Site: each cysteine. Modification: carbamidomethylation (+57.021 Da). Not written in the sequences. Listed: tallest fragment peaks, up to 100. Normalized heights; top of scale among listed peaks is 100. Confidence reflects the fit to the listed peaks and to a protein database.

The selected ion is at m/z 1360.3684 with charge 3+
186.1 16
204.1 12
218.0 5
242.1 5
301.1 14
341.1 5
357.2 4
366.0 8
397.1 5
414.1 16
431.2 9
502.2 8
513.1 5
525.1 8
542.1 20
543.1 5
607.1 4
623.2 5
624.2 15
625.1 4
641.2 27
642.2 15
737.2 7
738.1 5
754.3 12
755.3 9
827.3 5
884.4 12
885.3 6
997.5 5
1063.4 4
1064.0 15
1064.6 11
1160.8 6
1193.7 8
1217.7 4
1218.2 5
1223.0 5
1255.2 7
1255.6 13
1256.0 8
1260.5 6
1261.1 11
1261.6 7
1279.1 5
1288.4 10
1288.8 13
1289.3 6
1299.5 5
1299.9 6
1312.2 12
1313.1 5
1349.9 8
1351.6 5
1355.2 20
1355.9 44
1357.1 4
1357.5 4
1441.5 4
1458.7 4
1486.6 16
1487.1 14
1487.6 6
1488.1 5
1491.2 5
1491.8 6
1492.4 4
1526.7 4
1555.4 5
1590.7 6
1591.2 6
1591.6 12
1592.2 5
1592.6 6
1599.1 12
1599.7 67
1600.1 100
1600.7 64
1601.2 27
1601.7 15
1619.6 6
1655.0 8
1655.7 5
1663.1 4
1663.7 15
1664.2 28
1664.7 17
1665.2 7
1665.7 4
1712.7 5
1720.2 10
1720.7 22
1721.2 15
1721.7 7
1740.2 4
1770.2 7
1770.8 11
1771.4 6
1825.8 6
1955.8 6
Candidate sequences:
1. NADLQVLKPEPELVYEDLRGSVTFHCALGPEVANVAK (prob. 99%)
Formula: C181H288N48O57S; Precursor error: +0.0 ppm; Matched intensity: 29%; Bonds covered: 15 of 36; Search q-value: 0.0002; Precursor neutral mass: 4078.083 Da; Stretches of unproven order: N1-A2, L4-Q5, P9-E10, P11-D17, L18-S21, V22-A27, P30-V32, N34-V35, A36-K37
Fragment assignments: y29²⁺ = 1599.7; b6 = 641.2; b5 = 542.1; y27²⁺ = 1486.6; b2 = 186.1; y20²⁺ = 1064.0; b6-NH3 = 624.2; b6+i = 642.2; y30²⁺ = 1663.7; b3 = 301.1; y9 = 884.4; b7 = 754.3; y31²⁺ = 1720.2; y4 = 431.2; b5-NH3 = 525.1; y5 = 502.2; b7-NH3 = 737.2; y9+i = 885.3; b5+i = 543.1; b4-NH3 = 397.1; y8 = 827.3; y2 = 218.0; b6-H2O = 623.2; y16 = 1712.7; y10 = 997.5; b6-NH3+i = 625.1

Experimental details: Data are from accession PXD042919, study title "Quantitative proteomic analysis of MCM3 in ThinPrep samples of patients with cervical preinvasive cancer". Material from Homo sapiens was analysed. Recorded for this sample: material: cervical cytology cells (ThinPrep liquid-based sample); method: Orbitrap Fusion Lumos, DDA. The digestion used trypsin. Fragment m/z values are accurate only to about 0.5.